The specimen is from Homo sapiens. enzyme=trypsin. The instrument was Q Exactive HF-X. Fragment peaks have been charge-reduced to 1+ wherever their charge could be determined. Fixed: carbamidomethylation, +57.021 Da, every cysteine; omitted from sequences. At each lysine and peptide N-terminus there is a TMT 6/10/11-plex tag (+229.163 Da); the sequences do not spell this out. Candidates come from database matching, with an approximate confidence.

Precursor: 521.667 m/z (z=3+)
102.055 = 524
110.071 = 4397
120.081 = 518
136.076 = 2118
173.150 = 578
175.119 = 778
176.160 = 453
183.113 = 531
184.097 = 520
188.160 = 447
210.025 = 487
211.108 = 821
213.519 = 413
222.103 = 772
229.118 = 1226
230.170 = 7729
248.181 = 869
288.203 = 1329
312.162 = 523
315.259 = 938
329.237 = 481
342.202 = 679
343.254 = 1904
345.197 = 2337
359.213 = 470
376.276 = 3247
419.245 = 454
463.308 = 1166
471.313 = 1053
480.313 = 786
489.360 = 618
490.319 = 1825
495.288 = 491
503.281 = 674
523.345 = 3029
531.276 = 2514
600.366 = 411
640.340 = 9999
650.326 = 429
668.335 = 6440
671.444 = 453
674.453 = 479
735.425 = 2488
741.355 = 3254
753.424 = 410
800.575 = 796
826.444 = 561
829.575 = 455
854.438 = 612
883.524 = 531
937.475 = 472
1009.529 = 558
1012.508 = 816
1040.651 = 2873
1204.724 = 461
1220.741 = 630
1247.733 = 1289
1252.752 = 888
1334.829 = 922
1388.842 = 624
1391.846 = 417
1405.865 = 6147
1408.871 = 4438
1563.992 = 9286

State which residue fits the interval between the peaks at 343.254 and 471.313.
Observed 128.059, residue mass 128.059, matched to glutamine (Q).

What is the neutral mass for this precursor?
The neutral mass is 1561.979 Da, from (m/z − 1.00728) × 3.

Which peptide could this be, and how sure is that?
LQKPDFK (confidence 0.99)

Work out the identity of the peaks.
F immonium (120.081) | intact tag (230.170) | a1 (315.259) | b1 (343.254) | y4-18^2+ (359.213) | y1 (376.276) | b2 (471.313) | y2 (523.345) | y4 (735.425) | a3 (800.575) | b5 (1040.651) | y6 (1220.741)